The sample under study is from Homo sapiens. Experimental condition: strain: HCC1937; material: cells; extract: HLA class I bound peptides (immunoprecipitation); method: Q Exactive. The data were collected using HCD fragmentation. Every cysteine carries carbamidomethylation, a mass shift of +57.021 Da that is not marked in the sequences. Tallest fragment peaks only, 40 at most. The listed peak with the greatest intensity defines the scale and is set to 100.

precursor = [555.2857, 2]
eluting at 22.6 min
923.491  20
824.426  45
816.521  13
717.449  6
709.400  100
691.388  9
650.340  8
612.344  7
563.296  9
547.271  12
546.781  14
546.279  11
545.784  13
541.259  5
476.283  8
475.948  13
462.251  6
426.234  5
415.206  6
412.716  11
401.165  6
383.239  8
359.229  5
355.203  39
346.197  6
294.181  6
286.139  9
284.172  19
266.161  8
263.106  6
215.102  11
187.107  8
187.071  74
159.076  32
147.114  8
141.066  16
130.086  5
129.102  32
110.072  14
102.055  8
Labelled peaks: {"709.400": "y6", "187.071": "b2", "824.426": "y7", "355.203": "y6^2", "159.076": "a2", "129.102": "y1-H2O", "923.491": "y8", "284.172": "y2", "110.072": "imm. H", "546.781": "precursor-H2O^2+i", "215.102": "VD internal", "412.716": "y7^2", "546.279": "precursor-H2O^2", "691.388": "y6-H2O", "563.296": "PTQVH internal", "286.139": "b3", "102.055": "imm. E", "147.114": "y1", "266.161": "y2-H2O", "187.107": "VD-CO internal", "383.239": "y3", "612.344": "y5", "346.197": "y6-H2O^2", "462.251": "y8^2", "401.165": "b4", "130.086": "y1-NH3", "426.234": "PTQV internal"}
Rank 1: GEVDPTQVHK (very high, 99%)
Modified residues: none; Neutral mass: 1108.557 Da; Residues whose order the peaks leave open: G1-E2, T6-Q7